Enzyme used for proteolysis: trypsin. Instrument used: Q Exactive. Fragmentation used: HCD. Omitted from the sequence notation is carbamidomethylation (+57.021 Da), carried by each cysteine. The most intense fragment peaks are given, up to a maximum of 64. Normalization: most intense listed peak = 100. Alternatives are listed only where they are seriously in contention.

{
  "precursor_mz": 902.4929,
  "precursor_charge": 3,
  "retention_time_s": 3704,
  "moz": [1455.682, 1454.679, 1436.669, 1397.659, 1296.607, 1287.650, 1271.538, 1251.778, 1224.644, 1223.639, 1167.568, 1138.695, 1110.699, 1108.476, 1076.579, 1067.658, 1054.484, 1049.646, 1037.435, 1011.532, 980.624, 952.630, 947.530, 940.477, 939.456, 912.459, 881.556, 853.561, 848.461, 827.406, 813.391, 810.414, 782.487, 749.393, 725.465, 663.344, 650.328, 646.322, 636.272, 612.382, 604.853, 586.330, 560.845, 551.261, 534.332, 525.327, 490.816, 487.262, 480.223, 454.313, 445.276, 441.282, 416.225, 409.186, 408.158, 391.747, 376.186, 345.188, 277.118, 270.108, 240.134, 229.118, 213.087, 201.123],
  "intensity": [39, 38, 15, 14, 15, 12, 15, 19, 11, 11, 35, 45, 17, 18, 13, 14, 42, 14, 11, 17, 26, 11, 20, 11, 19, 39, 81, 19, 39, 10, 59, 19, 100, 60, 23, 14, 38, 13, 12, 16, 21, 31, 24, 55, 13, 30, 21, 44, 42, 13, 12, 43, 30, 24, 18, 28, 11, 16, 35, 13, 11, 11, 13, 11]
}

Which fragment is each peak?
y4 445.276; y5 +W[Dioxidation] 663.344; y6 +F 810.414; y7 +E 939.456; y8 +D 1054.484; y9 +I 1167.568; y10 +E 1296.607; y11 +T 1397.659; y12 +G 1454.679; b4 454.313; b6 +TG 612.382; b7 +L 725.465; b8 +G 782.487; b8++ 391.747; b9 +V 881.556; b9++ 441.282; b10 +V 980.624; b10++ 490.816; b11 +S 1067.658; b11++ 534.332; b12 +A 1138.695; b13 +L 1251.778; b23++ 1223.639; y5-NH3 646.322; y12-H2O 1436.669; b11-H2O 1049.646; b11-H2O++ 525.327; b12-H2O++ 560.845; a9 853.561; a10 952.630; a12 1110.699; int. VT 201.123; int. ID 229.118; int. EF 277.118; y12 13C 1455.682

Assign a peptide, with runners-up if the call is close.
RVVVTGLGVVSALGTEIDEFW[Dioxidation]NAIK
Assignment confidence: probable, 90%
Next best: none close

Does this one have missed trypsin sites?
1, located after R1.

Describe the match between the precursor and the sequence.
The m/z calculates to 902.4885, so the error is +4.9 ppm.

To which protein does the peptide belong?
3-oxoacyl-[acyl-carrier-protein] synthase 2 (Cthe_0932, A3DDY7, Acetivibrio thermocellus), residues 4 to 28.

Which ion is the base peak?
m/z 782.487 represents b8, namely the first 8 residues (RVVVTGLG), charge 1+.